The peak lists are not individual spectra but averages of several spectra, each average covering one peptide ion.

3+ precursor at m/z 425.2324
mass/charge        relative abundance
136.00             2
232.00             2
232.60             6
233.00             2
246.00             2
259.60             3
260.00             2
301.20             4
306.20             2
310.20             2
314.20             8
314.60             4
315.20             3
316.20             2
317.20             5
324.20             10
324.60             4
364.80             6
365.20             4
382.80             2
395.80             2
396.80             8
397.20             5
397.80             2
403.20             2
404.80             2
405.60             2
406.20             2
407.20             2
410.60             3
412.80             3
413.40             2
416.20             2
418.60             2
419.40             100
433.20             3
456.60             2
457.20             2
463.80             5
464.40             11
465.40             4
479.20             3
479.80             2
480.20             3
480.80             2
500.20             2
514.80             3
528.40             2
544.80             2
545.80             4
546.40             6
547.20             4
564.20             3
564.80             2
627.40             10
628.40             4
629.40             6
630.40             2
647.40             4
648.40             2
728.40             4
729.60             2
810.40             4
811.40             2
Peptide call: APYTLTYFAVK (firm, 99%)
PTMs: none
Molecular formula: C63H92N12O16
Calculated monoisotopic mass: 1272.6754 Da
Share of listed intensity explained: 59%
Cleavages seen: 5 of 10
Residues the ladder does not order: A1-T4, A9-K11
Peak annotations:
317.20: y3
464.40: y4
627.40: y5
728.40: y6
364.80: y6²⁺
433.20: b4
546.40: b5
647.40: b6
324.20: b6²⁺
810.40: b7
396.80: b7-H2O²⁺
419.40: precursor-H2O³⁺
136.00: imm. Y
465.40: y4+i
628.40: y5+i
648.40: b6+i
729.60: y6+i
811.40: b7+i

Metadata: Taxonomy: Danio rerio. Ion dissociation was performed by CID. Expect fragment mass errors of up to 0.5 m/z.